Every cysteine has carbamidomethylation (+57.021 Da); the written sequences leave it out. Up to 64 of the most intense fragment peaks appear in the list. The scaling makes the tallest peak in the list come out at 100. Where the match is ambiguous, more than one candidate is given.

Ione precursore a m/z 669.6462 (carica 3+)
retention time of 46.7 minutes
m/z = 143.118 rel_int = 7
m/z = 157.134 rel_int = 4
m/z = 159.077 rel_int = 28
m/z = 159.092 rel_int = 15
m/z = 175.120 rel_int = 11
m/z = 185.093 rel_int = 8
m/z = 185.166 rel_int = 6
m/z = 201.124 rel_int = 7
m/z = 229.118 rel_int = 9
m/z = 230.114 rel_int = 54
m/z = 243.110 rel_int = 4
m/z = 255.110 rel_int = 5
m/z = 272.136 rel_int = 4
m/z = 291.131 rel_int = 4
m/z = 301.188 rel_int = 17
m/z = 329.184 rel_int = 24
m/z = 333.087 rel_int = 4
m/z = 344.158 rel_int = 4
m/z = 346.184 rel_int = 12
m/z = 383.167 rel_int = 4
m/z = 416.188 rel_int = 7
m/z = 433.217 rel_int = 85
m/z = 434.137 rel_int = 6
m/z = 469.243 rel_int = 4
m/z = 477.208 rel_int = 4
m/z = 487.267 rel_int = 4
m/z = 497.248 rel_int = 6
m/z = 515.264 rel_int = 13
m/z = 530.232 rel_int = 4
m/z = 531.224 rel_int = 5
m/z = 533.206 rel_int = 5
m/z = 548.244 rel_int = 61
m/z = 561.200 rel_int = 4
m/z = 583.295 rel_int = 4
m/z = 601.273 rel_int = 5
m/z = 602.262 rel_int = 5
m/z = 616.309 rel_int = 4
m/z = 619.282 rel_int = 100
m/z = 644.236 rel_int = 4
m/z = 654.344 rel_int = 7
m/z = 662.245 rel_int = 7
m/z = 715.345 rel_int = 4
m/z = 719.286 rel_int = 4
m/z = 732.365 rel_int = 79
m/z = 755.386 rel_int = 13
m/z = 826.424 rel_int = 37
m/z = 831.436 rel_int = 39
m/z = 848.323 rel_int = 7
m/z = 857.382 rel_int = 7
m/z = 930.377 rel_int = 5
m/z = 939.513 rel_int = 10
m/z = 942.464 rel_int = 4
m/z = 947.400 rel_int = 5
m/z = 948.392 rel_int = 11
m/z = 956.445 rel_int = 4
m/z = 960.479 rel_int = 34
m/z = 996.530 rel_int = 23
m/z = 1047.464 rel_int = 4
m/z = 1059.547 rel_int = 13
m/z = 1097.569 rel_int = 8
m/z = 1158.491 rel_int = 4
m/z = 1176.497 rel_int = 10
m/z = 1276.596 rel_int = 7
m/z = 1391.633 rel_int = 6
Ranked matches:
  SAAVWTDGCVEVLADSGNR, probability 99%
PTMs: only the fixed ones
Elemental formula: C83H131N25O31S
Theoretical neutral mass: 2005.9164 Da
Precursor mass error: +0.2 ppm
Explained intensity: 77%
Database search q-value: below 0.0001
From protein: Hygromycin resistance protein (Q20BM3)
Protein positions: 313-331
Species: Gibberella zeae
Measured neutral mass: 2005.917 Da
Order not shown by the fragments: S1-A2, G8-C9, G17-N18
Assigned peaks:
b2 159.077
W immonium 159.092
y1 175.120
int. VE-CO 201.124
int. VE 229.118
b3 230.114
y2-NH3 272.136
a4 301.188
b4 329.184
int. DGC 333.087
y3 346.184
y4-NH3 416.188
y4 433.217
int. TDGC 434.137
a5 487.267
b5-H2O 497.248
b5 515.264
y5-H2O 530.232
y5 548.244
y6-H2O 601.273
b6 616.309
y6 619.282
y7-NH3 715.345
y7 732.365
y8 831.436
b9-H2O 930.377
y9-H2O 942.464
b9 948.392
y9 960.479
b10 1047.464
y10 1059.547
b11-H2O 1158.491
b11 1176.497
y12 1276.596
y13 1391.633
Probable co-eluting peptide: AGNTGIATAFFNR (2+, m/z 670.34): b3 243.110, b4 344.158, y6 755.386, y7 826.424, y8 939.513, y9 996.530

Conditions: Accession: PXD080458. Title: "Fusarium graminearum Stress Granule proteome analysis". Sample from Fusarium graminearum. Recorded for this sample: extract: stress granule-enriched fraction. Protein digestion was performed with trypsin. Instrument | Q Exactive.